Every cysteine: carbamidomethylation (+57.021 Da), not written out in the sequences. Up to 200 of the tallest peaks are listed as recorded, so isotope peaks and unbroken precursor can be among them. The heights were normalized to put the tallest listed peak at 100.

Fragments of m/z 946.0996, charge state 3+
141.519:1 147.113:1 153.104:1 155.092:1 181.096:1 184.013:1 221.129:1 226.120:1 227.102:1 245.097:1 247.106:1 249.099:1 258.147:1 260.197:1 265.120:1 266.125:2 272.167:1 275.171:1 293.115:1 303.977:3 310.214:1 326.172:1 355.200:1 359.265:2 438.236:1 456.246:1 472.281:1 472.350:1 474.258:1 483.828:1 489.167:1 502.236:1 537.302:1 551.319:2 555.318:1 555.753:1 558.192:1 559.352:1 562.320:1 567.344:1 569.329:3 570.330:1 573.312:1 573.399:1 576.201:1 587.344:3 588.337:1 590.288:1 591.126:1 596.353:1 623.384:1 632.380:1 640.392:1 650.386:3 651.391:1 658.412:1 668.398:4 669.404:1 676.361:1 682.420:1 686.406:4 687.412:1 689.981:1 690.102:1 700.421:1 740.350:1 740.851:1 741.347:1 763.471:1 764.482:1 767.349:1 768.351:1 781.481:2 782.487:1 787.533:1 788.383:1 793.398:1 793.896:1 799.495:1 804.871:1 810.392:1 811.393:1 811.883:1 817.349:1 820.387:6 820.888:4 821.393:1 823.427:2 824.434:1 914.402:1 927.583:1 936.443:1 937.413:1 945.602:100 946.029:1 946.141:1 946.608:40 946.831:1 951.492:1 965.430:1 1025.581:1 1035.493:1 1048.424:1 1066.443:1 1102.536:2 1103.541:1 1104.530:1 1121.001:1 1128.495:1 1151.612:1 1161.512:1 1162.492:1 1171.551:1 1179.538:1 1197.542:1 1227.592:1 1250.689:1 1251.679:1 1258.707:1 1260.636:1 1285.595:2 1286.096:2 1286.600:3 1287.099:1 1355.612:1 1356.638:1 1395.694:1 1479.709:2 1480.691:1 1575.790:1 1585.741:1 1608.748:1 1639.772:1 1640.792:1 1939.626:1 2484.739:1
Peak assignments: 147.113 (y1+) | 221.129 (a2+) | 258.147 (y2-NH3+) | 275.171 (y2+) | 489.167 (int. PM[Oxidation]DE) | 562.320 (y5+) | 576.201 (int. PM[Oxidation]DES) | 676.361 (y6+) | 788.383 (y14-CH4SO++) | 811.393 (y14-H2O++) | 811.883 (y14-NH3++) | 820.387 (y14++) | 820.888 (y14++ M+1) | 821.393 (y14++ M+2) | 823.427 (y7+) | 824.434 (y7+ M+1) | 951.492 (y8+) | 1035.493 (y18++) | 1066.443 (b10-H2O+) | 1151.612 (y10+) | 1179.538 (b11-H2O+) | 1197.542 (b11+) | 1285.595 (y23-H2O++) | 1286.096 (y23-H2O++ M+1) | 1286.600 (y23-H2O++ M+2) | 1287.099 (y23-H2O++ M+3) | 1395.694 (y12+) | 1639.772 (y14+)
Peptide matches:
  TFTTNDSDTTIPM[Oxidation]DESLQFNSSLQK (90%)
Theoretical neutral mass: 2835.2756 Da
Explained intensity: 13%
Source protein: Golgi SNAP receptor complex member 2 (GOSR2, F1N652)
Position in protein: 151-175

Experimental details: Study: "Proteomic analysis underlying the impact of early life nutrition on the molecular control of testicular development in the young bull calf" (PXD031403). Organism of origin: Bos taurus. Enzyme used for proteolysis: trypsin. Recorded with HCD fragmentation (instrument: Q Exactive).